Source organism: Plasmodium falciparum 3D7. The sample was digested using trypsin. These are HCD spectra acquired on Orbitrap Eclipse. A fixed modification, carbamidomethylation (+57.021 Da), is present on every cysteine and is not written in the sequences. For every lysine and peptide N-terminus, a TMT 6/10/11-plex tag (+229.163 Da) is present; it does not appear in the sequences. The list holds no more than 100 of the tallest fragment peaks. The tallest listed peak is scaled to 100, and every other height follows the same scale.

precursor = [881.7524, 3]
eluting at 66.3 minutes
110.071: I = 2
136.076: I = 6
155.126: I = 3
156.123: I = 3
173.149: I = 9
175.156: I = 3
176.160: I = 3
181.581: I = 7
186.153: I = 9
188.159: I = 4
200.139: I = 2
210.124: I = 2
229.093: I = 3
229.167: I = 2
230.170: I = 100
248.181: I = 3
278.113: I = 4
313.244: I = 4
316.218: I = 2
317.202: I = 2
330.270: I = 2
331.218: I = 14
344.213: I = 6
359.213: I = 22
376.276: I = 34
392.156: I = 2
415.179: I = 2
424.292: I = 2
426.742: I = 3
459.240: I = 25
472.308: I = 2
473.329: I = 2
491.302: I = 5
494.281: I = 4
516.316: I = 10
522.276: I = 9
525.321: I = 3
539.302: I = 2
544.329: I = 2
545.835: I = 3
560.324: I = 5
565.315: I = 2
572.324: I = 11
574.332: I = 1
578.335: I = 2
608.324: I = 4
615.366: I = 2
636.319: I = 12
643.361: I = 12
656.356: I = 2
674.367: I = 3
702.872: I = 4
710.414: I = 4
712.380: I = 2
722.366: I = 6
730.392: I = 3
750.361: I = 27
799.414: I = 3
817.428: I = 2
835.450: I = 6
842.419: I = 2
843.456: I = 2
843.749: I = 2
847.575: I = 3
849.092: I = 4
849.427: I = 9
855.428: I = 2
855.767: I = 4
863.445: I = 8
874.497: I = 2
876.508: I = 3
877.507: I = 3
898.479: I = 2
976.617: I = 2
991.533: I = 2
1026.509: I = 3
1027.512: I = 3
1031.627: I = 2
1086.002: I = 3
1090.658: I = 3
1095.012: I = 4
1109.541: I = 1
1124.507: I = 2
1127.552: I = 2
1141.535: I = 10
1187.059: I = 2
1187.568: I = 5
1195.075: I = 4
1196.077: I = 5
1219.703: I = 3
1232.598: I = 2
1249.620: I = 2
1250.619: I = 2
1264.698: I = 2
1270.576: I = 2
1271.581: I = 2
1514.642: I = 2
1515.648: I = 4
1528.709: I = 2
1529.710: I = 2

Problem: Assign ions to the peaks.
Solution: 376.276 is y1, 491.302 is y2, 359.213 is b1, 522.276 is b2, 636.319 is b3, 750.361 is b4, 863.445 is b5, 1026.509 is b6, 1141.535 is b7, 1270.576 is b8, 1514.642 is b10, 560.324 is y3-H3PO4, 1031.627 is y5-H3PO4, 516.316 is y5-H3PO4++, 702.872 is y8-H3PO4++, 1124.507 is b7-NH3, 331.218 is a1, 494.281 is a2, 608.324 is a3, 722.366 is a4, 835.450 is a5, 849.092 is precursor-H3PO4+++, 392.156 is int YNN, 136.076 is Imm-Y, 230.170 is tag ion, 849.427 is precursor-H3PO4+++ 13C, 1027.512 is b6 13C, 1271.581 is b8 13C, 1515.648 is b10 13C

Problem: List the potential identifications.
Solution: EYNNIYDEEDNKS[+79.9663]DK
Est. probability: 0.98